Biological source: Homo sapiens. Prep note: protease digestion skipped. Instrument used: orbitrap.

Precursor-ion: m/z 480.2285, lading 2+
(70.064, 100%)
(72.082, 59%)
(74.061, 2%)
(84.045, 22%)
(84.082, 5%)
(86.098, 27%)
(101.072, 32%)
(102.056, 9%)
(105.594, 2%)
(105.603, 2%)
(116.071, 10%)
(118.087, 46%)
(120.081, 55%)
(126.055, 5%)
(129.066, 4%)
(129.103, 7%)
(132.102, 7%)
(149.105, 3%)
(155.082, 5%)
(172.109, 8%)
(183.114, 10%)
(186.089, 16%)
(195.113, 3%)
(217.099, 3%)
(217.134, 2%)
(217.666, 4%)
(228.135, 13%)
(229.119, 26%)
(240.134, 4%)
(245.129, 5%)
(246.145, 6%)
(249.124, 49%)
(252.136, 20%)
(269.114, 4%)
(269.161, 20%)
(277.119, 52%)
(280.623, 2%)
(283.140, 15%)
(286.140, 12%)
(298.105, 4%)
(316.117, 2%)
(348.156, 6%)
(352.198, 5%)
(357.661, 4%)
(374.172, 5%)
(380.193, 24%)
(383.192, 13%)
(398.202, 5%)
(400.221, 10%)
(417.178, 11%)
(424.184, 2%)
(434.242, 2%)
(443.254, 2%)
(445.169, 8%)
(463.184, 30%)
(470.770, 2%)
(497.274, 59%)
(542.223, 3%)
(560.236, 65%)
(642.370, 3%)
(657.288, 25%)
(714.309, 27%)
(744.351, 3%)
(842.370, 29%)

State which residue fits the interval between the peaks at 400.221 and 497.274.
Spacing 97.053 -> proline (P), residue mass 97.053.

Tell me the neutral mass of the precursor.
958.442 Da [(m/z − 1.00728) × 2].

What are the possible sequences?
FEADPPGQV
Estimated confidence: confident, 99%

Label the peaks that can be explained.
70.064 = imm P | 72.082 = imm V | 84.045 = imm E-H2O | 101.072 = imm Q | 102.056 = imm E | 118.087 = y1 | 120.081 = imm F | 155.082 = int. PG | 186.089 = int. GQ | 195.113 = int. PP | 228.135 = y2-H2O | 229.119 = y2-NH3 | 246.145 = y2 | 249.124 = a2 | 252.136 = int. PPG | 277.119 = b2 | 283.140 = int. PGQ | 286.140 = y3-NH3 | 298.105 = int. EAD-H2O | 316.117 = int. EAD | 348.156 = b3 | 380.193 = int. PPGQ | 383.192 = y4-NH3 | 400.221 = y4 | 445.169 = b4-H2O | 463.184 = b4 | 497.274 = y5 | 542.223 = b5-H2O | 560.236 = b5 | 657.288 = b6 | 714.309 = b7 | 842.370 = b8